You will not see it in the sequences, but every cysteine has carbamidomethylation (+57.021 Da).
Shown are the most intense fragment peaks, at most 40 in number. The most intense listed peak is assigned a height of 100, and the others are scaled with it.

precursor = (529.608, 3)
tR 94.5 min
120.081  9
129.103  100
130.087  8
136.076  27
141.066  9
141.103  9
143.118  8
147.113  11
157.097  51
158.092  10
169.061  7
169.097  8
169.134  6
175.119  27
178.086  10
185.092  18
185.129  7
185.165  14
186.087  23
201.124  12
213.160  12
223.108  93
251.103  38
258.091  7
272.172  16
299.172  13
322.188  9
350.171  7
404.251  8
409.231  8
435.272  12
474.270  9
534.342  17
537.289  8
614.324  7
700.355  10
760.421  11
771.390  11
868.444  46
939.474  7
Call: SYVLANAPAYQHPR
Reliability: 99%
Mods: none; Elemental formula: C72H107N21O20; Intensity explained: 54%; Backbone bonds with an ion: 10 of 13; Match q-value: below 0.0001; Protein's organism: Bordetella bronchiseptica; Order not fixed by the main ion series: S1-Y2, L4-N6
Peaks accounted for:
- Imm-Y, 136.076
- internal AP-CO, 141.103
- y_1-NH3, 158.092
- internal AP, 169.097
- y_1, 175.119
- internal LA, 185.129
- internal VL-CO, 185.165
- internal AN, 186.087
- internal VL, 213.160
- a_2, 223.108
- b_2, 251.103
- y_2, 272.172
- internal LAN, 299.172
- b_3, 350.171
- y_3, 409.231
- y_4, 537.289
- y_5, 700.355
- y_6, 771.390
- y_7, 868.444
- y_8, 939.474

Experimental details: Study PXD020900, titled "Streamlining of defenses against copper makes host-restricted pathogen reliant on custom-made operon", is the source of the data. The sample derives from Bordetella bronchiseptica. Sample details: material: cells; medium: Stainer-Scholte medium. Digestion protease: trypsin. The experiment used Q Exactive as its mass spectrometer.